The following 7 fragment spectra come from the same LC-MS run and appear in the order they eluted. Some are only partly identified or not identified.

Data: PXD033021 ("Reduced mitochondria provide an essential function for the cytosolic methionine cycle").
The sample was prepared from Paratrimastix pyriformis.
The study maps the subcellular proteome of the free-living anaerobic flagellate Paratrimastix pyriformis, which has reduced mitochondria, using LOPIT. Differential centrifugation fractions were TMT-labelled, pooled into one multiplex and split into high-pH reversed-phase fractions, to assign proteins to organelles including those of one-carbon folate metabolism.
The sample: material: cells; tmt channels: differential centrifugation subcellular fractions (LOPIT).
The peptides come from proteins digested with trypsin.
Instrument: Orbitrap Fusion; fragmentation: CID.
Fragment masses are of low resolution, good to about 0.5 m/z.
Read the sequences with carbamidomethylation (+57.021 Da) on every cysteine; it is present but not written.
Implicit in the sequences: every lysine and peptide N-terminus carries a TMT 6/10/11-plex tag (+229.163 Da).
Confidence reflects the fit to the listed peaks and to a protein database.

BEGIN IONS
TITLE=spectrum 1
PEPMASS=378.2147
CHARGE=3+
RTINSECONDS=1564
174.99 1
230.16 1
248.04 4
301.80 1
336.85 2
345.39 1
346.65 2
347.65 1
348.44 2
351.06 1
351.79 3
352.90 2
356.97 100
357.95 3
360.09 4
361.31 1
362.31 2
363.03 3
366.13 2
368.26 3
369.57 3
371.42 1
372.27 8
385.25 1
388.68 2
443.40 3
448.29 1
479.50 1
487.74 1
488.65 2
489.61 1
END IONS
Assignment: not identified

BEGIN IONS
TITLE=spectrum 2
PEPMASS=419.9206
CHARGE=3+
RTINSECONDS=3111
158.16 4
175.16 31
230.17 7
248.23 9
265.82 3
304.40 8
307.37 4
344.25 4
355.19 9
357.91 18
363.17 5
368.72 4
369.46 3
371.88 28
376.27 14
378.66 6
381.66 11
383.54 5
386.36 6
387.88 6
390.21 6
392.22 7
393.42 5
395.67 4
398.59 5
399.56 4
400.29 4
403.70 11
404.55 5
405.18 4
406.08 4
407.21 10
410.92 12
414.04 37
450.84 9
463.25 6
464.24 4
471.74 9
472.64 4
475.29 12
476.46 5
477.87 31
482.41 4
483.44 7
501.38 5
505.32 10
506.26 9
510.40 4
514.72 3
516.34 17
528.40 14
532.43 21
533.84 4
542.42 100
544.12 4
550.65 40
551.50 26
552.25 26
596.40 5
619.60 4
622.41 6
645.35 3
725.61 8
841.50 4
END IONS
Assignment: RINEVIER 85%
Peak assignments: b7^2+ at 542.42, prec-18^3+ at 414.04, y1 at 175.16, b6^2+ at 477.87, b4^2+ at 371.88, y4 at 516.34, b1 at 386.36, b3-17 at 596.40, b5 at 841.50, y5 at 645.35

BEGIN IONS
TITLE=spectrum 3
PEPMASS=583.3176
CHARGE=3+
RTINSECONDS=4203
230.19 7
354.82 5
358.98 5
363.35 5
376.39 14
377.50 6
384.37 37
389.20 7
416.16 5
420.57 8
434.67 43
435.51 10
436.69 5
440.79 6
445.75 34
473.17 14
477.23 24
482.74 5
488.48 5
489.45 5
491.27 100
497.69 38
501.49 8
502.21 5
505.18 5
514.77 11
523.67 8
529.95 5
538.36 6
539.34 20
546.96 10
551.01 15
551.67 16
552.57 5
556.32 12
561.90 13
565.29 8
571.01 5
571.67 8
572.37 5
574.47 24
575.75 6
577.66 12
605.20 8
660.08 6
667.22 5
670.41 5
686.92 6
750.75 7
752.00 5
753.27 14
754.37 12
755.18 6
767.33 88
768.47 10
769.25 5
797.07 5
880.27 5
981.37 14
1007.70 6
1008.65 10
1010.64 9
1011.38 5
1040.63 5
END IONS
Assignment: VNHQCLPMYK 90%
Peak assignments: b6^2+ at 491.27, y4 at 767.33, b5^2+ at 434.67, y4^2+ at 384.37, y2 at 539.34, y1 at 376.39, b6 at 981.37, prec-18^3+ at 577.66, y4 13C at 768.47, b8^2+ at 605.20, b9^2+ at 686.92, y5^2+ at 440.79, y3 at 670.41, y6 at 1040.63

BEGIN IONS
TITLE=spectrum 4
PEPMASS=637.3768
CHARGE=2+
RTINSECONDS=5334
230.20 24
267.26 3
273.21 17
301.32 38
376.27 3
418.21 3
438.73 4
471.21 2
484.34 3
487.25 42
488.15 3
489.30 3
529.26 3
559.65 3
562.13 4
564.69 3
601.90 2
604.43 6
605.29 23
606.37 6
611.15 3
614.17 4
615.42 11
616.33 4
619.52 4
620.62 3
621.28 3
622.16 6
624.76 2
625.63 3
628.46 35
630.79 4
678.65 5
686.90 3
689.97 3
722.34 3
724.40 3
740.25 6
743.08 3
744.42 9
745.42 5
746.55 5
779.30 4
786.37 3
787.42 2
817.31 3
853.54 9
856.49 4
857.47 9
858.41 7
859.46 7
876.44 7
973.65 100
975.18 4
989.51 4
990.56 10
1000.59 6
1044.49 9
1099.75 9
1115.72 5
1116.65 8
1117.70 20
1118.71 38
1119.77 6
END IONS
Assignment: APPTGSLFVR 99%
Peak assignments: y9 at 973.65, y9^2+ at 487.25, b1 at 301.32, prec-18^2+ at 628.46, a1 at 273.21, b9 at 1099.75, b7 at 853.54, y8 at 876.44, y8-17 at 859.46, b8 at 1000.59, y5-17 at 604.43, b6-18 at 722.34, y5 at 621.28

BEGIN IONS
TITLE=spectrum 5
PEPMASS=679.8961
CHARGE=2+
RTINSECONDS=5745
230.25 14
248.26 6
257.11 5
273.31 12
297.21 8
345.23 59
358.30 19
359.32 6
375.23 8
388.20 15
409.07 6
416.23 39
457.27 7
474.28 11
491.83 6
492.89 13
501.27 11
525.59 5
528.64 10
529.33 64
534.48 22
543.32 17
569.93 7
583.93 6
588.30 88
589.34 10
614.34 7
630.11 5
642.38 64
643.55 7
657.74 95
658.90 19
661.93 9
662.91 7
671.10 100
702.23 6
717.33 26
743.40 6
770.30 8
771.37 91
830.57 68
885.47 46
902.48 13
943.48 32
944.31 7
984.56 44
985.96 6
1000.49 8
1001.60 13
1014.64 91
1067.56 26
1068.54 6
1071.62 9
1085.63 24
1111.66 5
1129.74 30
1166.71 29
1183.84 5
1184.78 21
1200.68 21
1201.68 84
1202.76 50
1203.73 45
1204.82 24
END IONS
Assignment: QVAELTEALR 90%
Peak assignments: prec-18^2+ at 671.10, y7^2+ at 416.23, b9-18 at 1166.71, b9 at 1184.78, b1 at 358.30, y9 at 1001.60, y8 at 902.48, y9^2+ at 501.27, b8 at 1071.62, b5 at 770.30, b7 at 1000.49, b2 at 457.27, y6 at 702.23

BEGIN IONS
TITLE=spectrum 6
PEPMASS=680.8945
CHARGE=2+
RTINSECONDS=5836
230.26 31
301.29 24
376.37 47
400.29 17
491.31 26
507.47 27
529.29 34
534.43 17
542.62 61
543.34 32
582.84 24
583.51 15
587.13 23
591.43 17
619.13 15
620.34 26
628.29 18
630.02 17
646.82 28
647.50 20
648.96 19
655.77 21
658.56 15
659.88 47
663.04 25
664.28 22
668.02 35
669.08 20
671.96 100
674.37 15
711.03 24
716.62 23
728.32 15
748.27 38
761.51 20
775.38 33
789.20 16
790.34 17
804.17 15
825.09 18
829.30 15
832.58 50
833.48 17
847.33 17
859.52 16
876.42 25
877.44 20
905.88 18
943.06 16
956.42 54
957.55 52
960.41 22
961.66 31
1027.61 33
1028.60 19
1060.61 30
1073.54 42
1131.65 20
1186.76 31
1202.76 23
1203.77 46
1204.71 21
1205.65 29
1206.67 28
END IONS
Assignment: AVEACSILLR 95%
Peak assignments: prec-18^2+ at 671.96, y7 at 832.58, b8 at 1073.54, b3 at 529.29, y8 at 961.66, b9 at 1186.76, y9 at 1060.61, b1 at 301.29, b7 at 960.41, y6 at 761.51, b6 at 847.33, b2 at 400.29, y7 13C at 833.48

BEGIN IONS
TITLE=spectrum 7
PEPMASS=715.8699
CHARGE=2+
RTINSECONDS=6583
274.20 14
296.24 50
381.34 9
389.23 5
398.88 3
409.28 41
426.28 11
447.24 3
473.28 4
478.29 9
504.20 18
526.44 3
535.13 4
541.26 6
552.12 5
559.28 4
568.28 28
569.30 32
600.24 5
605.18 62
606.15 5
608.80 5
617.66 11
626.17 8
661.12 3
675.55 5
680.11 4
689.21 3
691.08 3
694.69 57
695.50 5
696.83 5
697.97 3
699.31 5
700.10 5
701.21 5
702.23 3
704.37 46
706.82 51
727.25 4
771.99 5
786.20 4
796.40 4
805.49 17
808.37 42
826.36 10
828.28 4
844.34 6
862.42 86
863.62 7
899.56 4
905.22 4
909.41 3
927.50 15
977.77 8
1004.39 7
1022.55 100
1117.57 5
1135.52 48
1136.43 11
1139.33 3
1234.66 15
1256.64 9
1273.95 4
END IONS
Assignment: not identified